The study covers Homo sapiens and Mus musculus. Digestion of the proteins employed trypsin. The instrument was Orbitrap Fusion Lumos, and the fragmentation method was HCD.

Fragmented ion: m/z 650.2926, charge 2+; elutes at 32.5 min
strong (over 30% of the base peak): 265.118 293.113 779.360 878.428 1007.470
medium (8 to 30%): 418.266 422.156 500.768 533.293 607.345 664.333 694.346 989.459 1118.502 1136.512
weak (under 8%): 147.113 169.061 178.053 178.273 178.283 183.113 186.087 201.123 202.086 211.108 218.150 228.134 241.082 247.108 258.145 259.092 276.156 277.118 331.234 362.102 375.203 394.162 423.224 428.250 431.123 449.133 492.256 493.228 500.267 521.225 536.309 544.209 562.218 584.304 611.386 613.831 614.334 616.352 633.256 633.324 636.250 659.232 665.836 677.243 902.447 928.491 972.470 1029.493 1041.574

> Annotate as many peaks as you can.
147.113 → y1
201.123 → y2-NH3
218.150 → y2
241.082 → internal EE-H2O
258.145 → y5-H2O^2
259.092 → internal EE
265.118 → a2
293.113 → b2
331.234 → y3
362.102 → internal DMD
394.162 → a3
418.266 → y4
422.156 → b3
449.133 → internal DMDS
493.228 → a4
521.225 → b4
533.293 → y5
636.250 → b5
664.333 → y6
779.360 → y7
878.428 → y8
989.459 → y9-H2O
1007.470 → y9
1118.502 → y10-H2O
1136.512 → y10

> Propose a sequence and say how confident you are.
1) YEEVDMDSLAK	high, 99%

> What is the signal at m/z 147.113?
That peak, m/z 147.113, is y1: the last residue (K), charge 1+.

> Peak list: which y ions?
y1, y2, y3, y4, y5, y6, y7, y8, y9 and y10.